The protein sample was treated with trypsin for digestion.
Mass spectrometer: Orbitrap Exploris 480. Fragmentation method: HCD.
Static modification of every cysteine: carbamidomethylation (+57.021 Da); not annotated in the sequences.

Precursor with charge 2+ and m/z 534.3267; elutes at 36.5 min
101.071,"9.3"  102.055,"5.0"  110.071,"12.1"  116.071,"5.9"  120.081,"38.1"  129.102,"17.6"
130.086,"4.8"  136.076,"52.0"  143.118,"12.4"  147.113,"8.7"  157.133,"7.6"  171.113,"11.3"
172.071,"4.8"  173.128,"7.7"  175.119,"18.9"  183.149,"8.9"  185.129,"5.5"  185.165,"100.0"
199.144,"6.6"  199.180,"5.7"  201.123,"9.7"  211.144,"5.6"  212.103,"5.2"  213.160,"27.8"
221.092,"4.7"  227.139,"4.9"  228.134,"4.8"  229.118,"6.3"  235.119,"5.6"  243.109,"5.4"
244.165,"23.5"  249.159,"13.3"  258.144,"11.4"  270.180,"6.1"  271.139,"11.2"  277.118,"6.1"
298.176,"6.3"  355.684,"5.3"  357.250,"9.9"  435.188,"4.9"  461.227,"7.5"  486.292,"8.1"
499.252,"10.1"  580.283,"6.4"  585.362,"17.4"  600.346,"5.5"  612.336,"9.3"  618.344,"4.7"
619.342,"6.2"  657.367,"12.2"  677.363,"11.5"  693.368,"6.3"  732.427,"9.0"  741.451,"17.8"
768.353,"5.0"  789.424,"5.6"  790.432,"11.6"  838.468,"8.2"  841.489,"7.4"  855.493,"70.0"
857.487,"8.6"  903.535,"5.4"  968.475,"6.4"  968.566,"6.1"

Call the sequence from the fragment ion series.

The precursor appears at m/z 534.3267 with charge 2+; its neutral mass is 1066.639 Da.

y series, read from the C-terminus, beginning at water plus a proton (19.018):
y1 147.113: +128.095 = K
y2 244.165: +97.052 = P
y3 357.250: +113.085 = L/I
y4 486.292: +129.042 = E
y5 585.362: +99.070 = V
y? 741.451: +156.089 = maybe R, or G + V; order not shown
y? 855.493: +114.042 = N
Going from the last y ion to the whole peptide (MH+): 212.15 = maybe L/I + V; order not shown

From these steps alone: [212.15 Da]N[156.089 Da]VELPK. Any L could be I.

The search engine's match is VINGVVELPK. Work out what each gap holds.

212.15 = VI (calculated 212.152)
156.089 = GV (calculated 156.090)
Its calculated mass is 1066.639 Da, and the precursor gives 1066.639.

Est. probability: 99%
Assigned peaks: 147.113 y1, 244.165 y2, 357.250 y3, 486.292 y4, 585.362 y5, 741.451 y7, 855.493 y8, 213.160 b2, 129.102 y1-H2O, 130.086 y1-NH3, 227.139 y2-NH3, 838.468 y8-NH3, 903.535 b9-H2O, 185.165 a2, 271.139 int. NGV, 102.055 immonium E